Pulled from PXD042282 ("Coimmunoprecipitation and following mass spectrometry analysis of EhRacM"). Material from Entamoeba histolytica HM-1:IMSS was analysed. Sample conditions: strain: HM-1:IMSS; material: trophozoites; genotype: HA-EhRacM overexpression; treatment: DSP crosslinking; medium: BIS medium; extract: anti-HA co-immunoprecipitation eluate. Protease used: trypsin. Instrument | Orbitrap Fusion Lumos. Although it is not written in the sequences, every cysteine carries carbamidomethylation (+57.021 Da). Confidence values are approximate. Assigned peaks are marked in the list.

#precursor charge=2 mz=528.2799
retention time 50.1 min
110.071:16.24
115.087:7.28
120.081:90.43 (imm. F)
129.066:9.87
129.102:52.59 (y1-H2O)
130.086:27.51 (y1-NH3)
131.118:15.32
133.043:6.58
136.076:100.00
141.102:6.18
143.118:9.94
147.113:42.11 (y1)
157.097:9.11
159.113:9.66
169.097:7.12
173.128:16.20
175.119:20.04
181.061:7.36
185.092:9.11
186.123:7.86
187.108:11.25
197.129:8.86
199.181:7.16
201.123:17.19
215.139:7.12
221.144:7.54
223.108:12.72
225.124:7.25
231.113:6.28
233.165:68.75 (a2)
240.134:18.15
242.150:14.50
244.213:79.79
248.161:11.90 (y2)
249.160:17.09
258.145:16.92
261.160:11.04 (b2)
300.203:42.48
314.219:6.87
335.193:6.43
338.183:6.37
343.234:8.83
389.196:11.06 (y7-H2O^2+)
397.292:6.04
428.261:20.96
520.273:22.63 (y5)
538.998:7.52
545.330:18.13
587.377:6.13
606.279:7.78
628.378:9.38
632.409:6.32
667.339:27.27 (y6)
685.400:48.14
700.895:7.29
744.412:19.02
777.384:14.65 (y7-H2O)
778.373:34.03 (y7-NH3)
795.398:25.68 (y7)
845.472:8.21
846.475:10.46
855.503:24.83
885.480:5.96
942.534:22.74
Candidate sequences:
* FIQFGNTTK, high
Mods: none
Calculated monoisotopic mass: 1054.5447 Da
Error: +0.5 ppm
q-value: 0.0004
Protein's organism: Entamoeba histolytica
Precursor neutral mass: 1054.545 Da
Order not shown by the fragments: F1-I2, G5-T7
Likely co-fragmented peptide: ISGIGTVPVGR, charge 2, m/z 528.31; its peaks: y1 175.119, b2 201.123, b3 258.145, y4 428.261, y6 628.378, y7 685.400, y9 855.503, y10 942.534